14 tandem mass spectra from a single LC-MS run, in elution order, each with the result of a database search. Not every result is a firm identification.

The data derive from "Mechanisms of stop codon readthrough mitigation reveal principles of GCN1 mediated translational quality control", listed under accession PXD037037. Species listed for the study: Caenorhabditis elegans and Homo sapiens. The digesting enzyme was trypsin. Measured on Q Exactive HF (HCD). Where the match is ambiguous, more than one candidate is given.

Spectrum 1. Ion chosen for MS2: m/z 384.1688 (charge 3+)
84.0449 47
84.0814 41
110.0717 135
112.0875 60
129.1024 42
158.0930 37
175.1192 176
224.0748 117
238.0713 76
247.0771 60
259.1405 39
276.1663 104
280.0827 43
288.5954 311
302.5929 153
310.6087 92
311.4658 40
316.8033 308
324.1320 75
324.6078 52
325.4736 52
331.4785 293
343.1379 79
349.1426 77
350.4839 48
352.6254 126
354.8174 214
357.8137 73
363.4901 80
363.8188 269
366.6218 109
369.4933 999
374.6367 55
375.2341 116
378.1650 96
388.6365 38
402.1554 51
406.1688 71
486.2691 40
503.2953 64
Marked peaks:
y1 175.1192
y2 276.1663
y3 375.2341
y4 503.2953
y8^3+ 331.4785
b6^2+ 324.6078
b7^2+ 388.6365
y1-17 158.0930
y2-17 259.1405
y4-17 486.2691
prec-18^3+ 378.1650
Imm-Q-17 84.0449
Imm-H 110.0717
Imm-R-17 112.0875
Rank 1: GTHGQEQVTR, carrying a calcium ion in place of two protons (+37.947 Da) at an undetermined site (0.40)
Observed mass: 1149.485 Da

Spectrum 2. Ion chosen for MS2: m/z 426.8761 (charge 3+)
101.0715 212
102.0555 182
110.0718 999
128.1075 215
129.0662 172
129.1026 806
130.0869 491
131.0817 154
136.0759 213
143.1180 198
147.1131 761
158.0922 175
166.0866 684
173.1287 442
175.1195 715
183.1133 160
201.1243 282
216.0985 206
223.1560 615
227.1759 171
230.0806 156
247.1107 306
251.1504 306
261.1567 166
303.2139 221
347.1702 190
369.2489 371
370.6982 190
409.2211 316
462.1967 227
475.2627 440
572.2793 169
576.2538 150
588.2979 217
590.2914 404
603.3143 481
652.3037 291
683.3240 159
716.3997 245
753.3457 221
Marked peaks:
y1 147.1131
y4 475.2627
y5 590.2914
b2 247.1107
b4 462.1967
b5 576.2538
y1-18 129.1026
y1-17 130.0869
y5-18 572.2793
b2-64 183.1133
Rank 1: VM[Oxidation]NTNIDGNR[Deamidated]K (0.50); alternatively VM[Oxidation]NTNIDGN[Deamidated]RK (0.45)
Positional isomers that this scan does not fully resolve.
Observed mass: 1277.606 Da

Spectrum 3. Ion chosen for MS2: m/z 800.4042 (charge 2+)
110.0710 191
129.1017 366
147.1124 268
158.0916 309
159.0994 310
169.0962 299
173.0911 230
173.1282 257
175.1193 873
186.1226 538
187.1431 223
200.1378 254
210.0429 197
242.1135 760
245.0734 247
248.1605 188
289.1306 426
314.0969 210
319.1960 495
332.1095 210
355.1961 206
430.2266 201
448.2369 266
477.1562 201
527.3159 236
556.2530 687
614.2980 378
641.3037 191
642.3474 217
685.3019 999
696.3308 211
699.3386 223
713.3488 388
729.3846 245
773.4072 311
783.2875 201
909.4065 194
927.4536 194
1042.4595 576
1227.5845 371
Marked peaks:
y1 147.1124
y2 248.1605
y3 319.1960
y4 448.2369
y6 713.3488
y8 927.4536
y9 1042.4595
y10 1227.5845
y10^2+ 614.2980
b2 173.0911
b11^2+ 641.3037
y1-18 129.1017
y4-18 430.2266
y6-17 696.3308
b3-18 242.1135
b4-18 355.1961
Imm-H 110.0710
Rank 1: ATSIK[Carbamidomethyl]DVDQHEATK (0.75)
Observed mass: 1598.794 Da

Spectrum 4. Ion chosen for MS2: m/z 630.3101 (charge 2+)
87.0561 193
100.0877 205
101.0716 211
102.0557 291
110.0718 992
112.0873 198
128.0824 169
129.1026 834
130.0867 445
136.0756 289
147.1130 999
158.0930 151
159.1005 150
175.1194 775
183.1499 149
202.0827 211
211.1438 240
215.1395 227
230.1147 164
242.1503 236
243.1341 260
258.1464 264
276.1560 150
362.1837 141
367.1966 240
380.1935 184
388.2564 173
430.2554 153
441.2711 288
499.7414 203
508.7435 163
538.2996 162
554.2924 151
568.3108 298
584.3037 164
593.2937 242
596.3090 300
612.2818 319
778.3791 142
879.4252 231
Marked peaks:
y1 147.1130
y3 367.1966
y5 593.2937
y7 778.3791
y8 879.4252
y9^2+ 508.7435
b2 243.1341
b3 380.1935
y1-18 129.1026
y1-17 130.0867
y9-18^2+ 499.7414
b3-18 362.1837
a1 102.0557
a2 215.1395
Imm-N 87.0561
Imm-H 110.0718
Imm-Y 136.0756
Rank 1: ELHTANPEGYK at M+1 (0.99)
Monoisotopic mass: 1257.5990 Da | Backbone bonds with an ion: 6 of 10 | Observed mass: 1258.606 Da (M+1 peak)

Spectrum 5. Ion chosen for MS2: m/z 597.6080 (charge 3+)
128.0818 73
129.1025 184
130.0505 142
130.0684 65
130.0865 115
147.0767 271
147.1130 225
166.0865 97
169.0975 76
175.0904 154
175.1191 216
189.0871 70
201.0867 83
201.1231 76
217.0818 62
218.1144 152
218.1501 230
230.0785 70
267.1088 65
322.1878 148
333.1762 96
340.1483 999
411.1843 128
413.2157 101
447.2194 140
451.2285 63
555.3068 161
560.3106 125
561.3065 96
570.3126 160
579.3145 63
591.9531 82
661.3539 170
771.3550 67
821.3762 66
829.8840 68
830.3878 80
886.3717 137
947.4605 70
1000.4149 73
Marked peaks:
y1 147.1130
y2 218.1501
y3 333.1762
y4 447.2194
y6 661.3539
y15^2+ 829.8840
b8 886.3717
b9 1000.4149
y1-18 129.1025
y1-17 130.0865
y2-17 201.1231
y15-17^2+ 821.3762
a2 175.0904
y15^2+ isotope 830.3878
Rank 1: MAERPADDNETINDAK at M+1 (0.99)
Monoisotopic mass: 1788.7948 Da | Backbone bonds with an ion: 8 of 15 | Observed mass: 1789.802 Da (M+1 peak)

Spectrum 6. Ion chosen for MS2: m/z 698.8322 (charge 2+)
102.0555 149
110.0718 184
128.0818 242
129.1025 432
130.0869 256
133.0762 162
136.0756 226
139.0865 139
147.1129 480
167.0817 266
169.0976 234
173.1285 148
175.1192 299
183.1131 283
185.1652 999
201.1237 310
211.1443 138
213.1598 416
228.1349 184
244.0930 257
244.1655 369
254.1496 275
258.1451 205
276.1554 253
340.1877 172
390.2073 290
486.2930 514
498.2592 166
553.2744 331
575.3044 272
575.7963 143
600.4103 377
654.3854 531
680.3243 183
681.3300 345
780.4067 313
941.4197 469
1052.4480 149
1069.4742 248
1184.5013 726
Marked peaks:
y1 175.1192
y4 390.2073
y5 553.2744
y8 941.4197
y9 1069.4742
y10 1184.5013
b2 213.1598
y9-17 1052.4480
a2 185.1652
Imm-Y 136.0756
Rank 1: IVDQC[Carbamidomethyl]VQ[Deamidated]YGTGR (0.40); alternatively IVDQ[Deamidated]C[Carbamidomethyl]VQYGTGR (0.30)
Positional isomers that this scan does not fully resolve.
Observed mass: 1395.650 Da

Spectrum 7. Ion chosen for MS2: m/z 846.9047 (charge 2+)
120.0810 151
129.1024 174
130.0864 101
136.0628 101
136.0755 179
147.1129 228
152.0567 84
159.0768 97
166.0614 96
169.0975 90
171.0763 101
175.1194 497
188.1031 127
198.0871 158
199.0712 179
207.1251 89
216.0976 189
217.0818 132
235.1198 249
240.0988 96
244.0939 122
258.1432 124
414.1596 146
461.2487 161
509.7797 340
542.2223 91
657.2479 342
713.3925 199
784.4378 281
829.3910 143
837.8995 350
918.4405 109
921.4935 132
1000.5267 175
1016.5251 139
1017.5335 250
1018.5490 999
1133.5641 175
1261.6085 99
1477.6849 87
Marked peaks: none
Rank 1: unidentified
Observed mass: 1691.795 Da

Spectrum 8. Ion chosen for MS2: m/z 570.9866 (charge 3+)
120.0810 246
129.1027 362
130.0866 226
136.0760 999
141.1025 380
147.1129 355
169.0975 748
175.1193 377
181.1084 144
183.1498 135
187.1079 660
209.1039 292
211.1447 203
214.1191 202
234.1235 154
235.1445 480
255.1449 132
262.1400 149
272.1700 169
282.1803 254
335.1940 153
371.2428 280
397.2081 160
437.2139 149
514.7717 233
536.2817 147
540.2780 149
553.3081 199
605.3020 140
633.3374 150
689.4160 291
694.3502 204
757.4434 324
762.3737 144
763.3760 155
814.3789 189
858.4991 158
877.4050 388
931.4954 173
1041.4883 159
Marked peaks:
y1 147.1129
y3 335.1940
y7 689.4160
b2 209.1039
b4 437.2139
b5 536.2817
b7 694.3502
b11^2+ 540.2780
y1-18 129.1027
y1-17 130.0866
y8-17 858.4991
b6-18 605.3020
a2 181.1084
int. AAA 214.1191
Rank 1: HAIDVSAAAK[Carboxymethyl]GVVVSTK (0.70)
Observed mass: 1709.938 Da

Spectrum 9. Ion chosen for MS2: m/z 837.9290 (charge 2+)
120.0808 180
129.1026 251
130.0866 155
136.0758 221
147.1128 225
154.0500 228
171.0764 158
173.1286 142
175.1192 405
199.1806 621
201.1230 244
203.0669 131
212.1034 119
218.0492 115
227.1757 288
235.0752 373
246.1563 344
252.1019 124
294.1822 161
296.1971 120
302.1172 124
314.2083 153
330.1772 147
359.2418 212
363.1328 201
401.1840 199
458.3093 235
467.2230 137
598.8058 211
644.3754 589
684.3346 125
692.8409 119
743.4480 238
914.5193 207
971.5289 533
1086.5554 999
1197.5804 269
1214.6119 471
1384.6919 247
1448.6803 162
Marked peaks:
y1 175.1192
y2 246.1563
y3 359.2418
y4 458.3093
y6 644.3754
y7 743.4480
y10 971.5289
y11 1086.5554
y12 1214.6119
y14 1448.6803
b2 227.1757
b3 314.2083
y12-17 1197.5804
y12-18^2+ 598.8058
y14-64 1384.6919
b3-18 296.1971
a2 199.1806
int. IS-28 173.1286
int. IS 201.1230
int. SM[Oxidation] 235.0752
int. SM[Oxidation]Q 363.1328
Rank 1: IISM[Oxidation]QN[Deamidated]GGNVGEVLAR (0.99)
Monoisotopic mass: 1673.8407 Da | Backbone bonds with an ion: 11 of 15 | Observed mass: 1673.843 Da

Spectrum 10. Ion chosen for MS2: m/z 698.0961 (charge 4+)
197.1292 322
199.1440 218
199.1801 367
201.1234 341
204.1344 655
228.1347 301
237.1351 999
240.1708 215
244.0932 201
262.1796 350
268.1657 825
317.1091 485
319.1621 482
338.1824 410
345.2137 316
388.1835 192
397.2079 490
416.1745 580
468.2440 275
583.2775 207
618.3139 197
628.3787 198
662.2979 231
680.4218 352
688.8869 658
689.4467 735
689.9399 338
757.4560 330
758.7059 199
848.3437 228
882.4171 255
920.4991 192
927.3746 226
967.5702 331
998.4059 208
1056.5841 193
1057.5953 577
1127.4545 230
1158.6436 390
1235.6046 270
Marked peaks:
y10 1235.6046
y10^2+ 618.3139
y14^2+ 882.4171
b3 317.1091
b4 416.1745
Rank 1: DSNVVPAVNQVEYHPHFHQDDLVK at M+2 (0.60)
Observed mass: 2788.355 Da (M+2 peak)

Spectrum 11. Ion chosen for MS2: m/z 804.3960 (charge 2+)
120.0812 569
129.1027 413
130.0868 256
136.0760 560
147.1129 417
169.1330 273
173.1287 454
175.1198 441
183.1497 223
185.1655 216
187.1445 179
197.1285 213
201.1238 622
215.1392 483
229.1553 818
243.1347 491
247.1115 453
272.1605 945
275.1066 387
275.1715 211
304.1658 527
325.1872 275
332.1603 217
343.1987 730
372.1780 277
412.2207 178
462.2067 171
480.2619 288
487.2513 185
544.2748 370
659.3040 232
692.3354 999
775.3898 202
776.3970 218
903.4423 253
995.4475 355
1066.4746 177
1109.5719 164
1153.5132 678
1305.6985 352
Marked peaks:
y1 147.1129
y3 275.1715
y5 487.2513
y6 544.2748
b2 243.1347
b3 372.1780
y1-18 129.1027
y1-17 130.0868
y2-17 201.1238
a2 215.1392
Imm-Y 136.0760
Rank 1: IEEAYVMLNGPDGAK at M+1 (0.75); alternatively IEEAYVMLN[Deamidated]GPDGAK (0.15)
The 1 Da shift has two readings: isotope or deamidation.
Observed mass: 1606.777 Da (M+1 peak)

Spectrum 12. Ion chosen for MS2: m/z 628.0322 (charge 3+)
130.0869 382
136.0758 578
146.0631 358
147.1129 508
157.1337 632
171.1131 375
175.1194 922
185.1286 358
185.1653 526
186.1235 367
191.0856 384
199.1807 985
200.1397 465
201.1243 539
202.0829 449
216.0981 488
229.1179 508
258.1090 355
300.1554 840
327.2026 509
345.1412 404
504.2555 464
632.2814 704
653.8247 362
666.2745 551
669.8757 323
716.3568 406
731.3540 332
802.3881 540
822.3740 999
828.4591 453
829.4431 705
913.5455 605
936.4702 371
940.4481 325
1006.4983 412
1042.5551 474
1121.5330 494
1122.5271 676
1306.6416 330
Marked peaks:
y1 175.1194
y8 913.5455
y14^2+ 828.4591
y11-17^2+ 669.8757
a2 199.1807
Rank 1: LLSNVQEK[Carbamidomethyl]GLEQIVVR (0.35)
Observed mass: 1881.075 Da

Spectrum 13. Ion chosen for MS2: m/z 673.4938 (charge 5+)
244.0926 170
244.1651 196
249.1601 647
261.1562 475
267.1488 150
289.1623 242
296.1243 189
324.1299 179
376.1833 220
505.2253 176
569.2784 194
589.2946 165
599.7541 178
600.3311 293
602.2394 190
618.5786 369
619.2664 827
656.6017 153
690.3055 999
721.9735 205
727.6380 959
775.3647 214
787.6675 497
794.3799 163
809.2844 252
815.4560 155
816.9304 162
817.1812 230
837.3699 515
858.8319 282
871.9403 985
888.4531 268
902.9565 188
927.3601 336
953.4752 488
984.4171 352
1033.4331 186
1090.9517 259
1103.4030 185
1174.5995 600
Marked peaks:
y2 261.1562
y3 376.1833
y4 505.2253
y5 619.2664
y6 690.3055
y7 837.3699
b3 324.1299
b10 1103.4030
b15^2+ 858.8319
b16^2+ 927.3601
b16^3+ 618.5786
b18^2+ 1033.4331
b19^2+ 1090.9517
b19^3+ 727.6380
y5-17 602.2394
int. EN 244.0926
Rank 1: GHENM[Oxidation]QSSTDFHDDVHLVDPTFFANEDNK at M+1 (0.85)
Monoisotopic mass: 3361.4218 Da | Backbone bonds with an ion: 12 of 28 | Observed mass: 3362.433 Da (M+1 peak)

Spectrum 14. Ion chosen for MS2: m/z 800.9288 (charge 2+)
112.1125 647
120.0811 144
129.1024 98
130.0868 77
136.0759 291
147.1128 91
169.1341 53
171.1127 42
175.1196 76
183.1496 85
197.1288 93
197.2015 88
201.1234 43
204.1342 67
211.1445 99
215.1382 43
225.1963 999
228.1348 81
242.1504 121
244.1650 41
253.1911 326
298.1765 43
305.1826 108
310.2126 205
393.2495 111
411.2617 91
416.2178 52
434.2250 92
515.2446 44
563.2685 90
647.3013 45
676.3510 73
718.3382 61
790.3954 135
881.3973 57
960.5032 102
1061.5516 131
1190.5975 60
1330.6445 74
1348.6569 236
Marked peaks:
y1 147.1128
y2 204.1342
y3 305.1826
y4 434.2250
y5 563.2685
y6 676.3510
y7 790.3954
y9 960.5032
y10 1061.5516
y11 1190.5975
y13 1348.6569
b2 253.1911
b3 310.2126
b4 411.2617
y1-18 129.1024
y1-17 130.0868
y4-18 416.2178
y13-18 1330.6445
b4-18 393.2495
a1 112.1125
a2 225.1963
int. LG 171.1127
int. IN 228.1348
Rank 1: [Delta:H(2)C(2)]-ILGTETGINLEETGK (0.80)
Observed mass: 1599.843 Da